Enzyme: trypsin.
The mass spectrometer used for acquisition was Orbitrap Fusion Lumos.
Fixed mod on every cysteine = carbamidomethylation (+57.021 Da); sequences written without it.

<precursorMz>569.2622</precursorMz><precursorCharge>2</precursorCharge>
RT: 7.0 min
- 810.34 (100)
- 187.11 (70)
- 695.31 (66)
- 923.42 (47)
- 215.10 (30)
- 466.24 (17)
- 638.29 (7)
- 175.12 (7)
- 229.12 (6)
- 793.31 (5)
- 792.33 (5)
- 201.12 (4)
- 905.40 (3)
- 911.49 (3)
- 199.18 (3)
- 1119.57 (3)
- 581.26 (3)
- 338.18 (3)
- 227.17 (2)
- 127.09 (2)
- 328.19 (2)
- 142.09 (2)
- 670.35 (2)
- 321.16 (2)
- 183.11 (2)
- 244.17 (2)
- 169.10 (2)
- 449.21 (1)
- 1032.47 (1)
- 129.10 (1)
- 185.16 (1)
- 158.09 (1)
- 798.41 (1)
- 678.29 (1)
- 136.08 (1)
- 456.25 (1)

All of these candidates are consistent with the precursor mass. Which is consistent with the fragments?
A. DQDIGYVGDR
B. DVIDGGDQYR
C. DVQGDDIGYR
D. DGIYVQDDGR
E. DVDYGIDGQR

B: DVIDGGDQYR.

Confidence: secure
Peak assignments:
mz,ion
136.08,Imm-Y
158.09,y1-NH3
175.12,y1
187.11,a2
201.12,internal ID-CO
215.10,b2
229.12,internal ID
321.16,y2-NH3
328.19,b3
338.18,y2
449.21,y3-NH3
466.24,y3
581.26,y4
638.29,y5
678.29,y6-NH3
695.31,y6
792.33,y7-H2O
793.31,y7-NH3
810.34,y7
923.42,y8